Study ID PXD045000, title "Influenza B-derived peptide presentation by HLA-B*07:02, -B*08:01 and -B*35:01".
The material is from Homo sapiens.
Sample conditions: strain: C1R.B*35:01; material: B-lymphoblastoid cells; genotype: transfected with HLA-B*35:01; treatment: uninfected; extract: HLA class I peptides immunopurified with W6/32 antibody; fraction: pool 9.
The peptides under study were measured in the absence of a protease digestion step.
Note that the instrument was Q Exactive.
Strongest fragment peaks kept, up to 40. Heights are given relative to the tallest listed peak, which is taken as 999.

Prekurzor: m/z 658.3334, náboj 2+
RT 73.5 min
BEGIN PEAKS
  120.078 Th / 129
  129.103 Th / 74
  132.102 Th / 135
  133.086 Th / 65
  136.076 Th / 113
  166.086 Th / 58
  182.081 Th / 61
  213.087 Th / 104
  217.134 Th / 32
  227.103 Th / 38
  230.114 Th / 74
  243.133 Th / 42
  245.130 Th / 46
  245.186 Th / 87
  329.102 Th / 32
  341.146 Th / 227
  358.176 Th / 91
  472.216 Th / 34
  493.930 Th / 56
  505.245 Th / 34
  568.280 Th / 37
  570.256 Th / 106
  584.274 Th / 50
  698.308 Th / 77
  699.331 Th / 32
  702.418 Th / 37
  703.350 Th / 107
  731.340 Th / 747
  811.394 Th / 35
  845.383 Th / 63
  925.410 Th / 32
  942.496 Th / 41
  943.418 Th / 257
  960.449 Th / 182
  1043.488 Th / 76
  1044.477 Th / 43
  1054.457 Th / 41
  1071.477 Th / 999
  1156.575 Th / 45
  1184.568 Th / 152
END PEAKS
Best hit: FPEPPYPDQII
ID confidence: secure
Modified residues: none | Elemental formula: C64H90N12O18 | Intensity explained: 79% | Bonds covered: 7 of 10 | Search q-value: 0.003 | Neutral mass: 1314.652 Da | Order not shown by the fragments: F1-P2, P7-D8
Marked peaks: {"F immonium": 120.078, "y1": 132.102, "Y immonium": 136.076, "int PD": 213.087, "a2": 217.134, "int PE": 227.103, "b2": 245.130, "y2": 245.186, "int PDQ": 341.146, "int PPY": 358.176, "b5": 568.280, "int PPYPD": 570.256, "int PEPPY": 584.274, "a6": 703.350, "b6": 731.340, "b8-H2O": 925.410, "y8": 942.496, "b8": 943.418, "a9": 1043.488, "b9-NH3": 1054.457, "b9": 1071.477, "a10": 1156.575, "b10": 1184.568}